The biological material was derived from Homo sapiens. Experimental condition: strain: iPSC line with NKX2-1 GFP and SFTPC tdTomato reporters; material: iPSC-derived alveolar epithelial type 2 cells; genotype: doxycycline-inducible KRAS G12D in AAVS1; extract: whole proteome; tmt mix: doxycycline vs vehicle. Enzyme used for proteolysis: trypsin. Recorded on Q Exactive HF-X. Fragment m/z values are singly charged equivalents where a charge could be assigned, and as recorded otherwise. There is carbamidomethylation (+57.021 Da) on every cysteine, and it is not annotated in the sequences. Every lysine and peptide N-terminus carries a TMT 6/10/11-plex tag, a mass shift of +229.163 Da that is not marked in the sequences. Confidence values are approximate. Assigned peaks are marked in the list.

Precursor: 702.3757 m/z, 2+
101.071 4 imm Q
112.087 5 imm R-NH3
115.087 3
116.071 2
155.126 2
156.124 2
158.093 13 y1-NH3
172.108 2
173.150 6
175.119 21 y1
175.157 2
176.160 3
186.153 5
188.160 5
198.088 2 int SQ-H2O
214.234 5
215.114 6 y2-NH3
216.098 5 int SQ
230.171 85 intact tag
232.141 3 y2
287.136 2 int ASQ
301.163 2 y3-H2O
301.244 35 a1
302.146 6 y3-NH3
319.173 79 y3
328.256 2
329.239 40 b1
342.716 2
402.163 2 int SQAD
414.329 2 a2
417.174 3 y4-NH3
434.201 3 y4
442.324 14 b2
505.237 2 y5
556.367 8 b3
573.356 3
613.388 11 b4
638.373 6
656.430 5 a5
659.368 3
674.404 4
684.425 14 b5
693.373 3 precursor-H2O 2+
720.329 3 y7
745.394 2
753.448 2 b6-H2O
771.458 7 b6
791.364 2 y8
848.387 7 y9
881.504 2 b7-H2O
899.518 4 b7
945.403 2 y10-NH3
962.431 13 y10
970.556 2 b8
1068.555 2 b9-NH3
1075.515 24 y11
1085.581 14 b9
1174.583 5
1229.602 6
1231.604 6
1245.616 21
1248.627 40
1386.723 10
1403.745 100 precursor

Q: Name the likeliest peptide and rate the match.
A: VLNGASQADSGR
Reliability: secure, 99%

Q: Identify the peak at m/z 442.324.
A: m/z 442.324 is identified as b2, representing the first 2 residues (VL), charge 1+.

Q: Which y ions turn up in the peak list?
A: y1, y2, y3, y4, y5, y7, y8, y9, y10 and y11.

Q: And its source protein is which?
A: Zinc finger protein 516 (ZNF516, Q92618), residues 139 to 150.

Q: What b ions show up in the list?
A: b1, b2, b3, b4, b5, b6, b7, b8 and b9.